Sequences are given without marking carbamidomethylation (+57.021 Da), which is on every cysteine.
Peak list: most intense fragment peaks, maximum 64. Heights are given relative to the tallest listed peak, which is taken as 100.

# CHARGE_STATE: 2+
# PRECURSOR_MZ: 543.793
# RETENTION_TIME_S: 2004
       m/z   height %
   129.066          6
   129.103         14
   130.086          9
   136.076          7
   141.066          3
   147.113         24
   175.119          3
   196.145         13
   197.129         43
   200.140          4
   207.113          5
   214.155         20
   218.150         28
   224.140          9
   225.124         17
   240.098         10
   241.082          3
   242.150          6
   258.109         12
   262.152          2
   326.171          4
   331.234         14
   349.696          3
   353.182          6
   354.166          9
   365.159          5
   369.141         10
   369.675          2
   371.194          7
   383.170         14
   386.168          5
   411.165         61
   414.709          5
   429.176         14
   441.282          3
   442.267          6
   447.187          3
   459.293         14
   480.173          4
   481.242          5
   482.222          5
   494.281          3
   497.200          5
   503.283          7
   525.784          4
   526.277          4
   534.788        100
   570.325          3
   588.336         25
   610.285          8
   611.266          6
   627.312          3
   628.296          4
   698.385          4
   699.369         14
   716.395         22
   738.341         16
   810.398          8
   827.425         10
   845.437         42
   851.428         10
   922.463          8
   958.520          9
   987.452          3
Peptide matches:
1) QLEQEQLAK (prob. 99%)
PTMs: none
Formula: C46H79N13O17
Bond coverage: 8 of 8
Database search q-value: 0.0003
Source protein: ATP synthase subunit 4 (ATP4, Q59ZE0)
Protein positions: 191-199
Observed mass: 1085.571 Da
Annotation: parent-H2O++ at 534.788, y7+ at 845.437, y2+ at 218.150, y5+ at 588.336, y1+ at 147.113, y6+ at 716.395, a2+ at 214.155, b2-NH3+ at 225.124, b6-H2O+ at 738.341, y1-H2O+ at 129.103, y3+ at 331.234, y6-NH3+ at 699.369, y4+ at 459.293, internal EQ at 258.109, internal EQ-H2O at 240.098, b7-H2O+ at 851.428, y7-H2O+ at 827.425, y1-NH3+ at 130.086, b2-H2O+ at 224.140, y8+ at 958.520, b3-NH3+ at 354.166, b8-H2O+ at 922.463, b5-H2O+ at 610.285, b3+ at 371.194, b2+ at 242.150, b3-H2O+ at 353.182, b5-NH3+ at 611.266, y4-NH3+ at 442.267, y7-NH3++ at 414.709, b4-H2O+ at 481.242, b4-NH3+ at 482.222, internal QEQ at 386.168, b5+ at 628.296, y2-H2O+ at 200.140, y6-H2O+ at 698.385, y4-H2O+ at 441.282, y5-H2O+ at 570.325, y6-H2O++ at 349.696

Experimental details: This sample is of Candida albicans origin. Recorded for this sample: strain: SC5314; material: biofilm-derived extracellular vesicles; medium: RPMI 1640 with HEPES; time: 48 h biofilm growth. The proteins were cleaved with trypsin. Instrument: Q Exactive HF.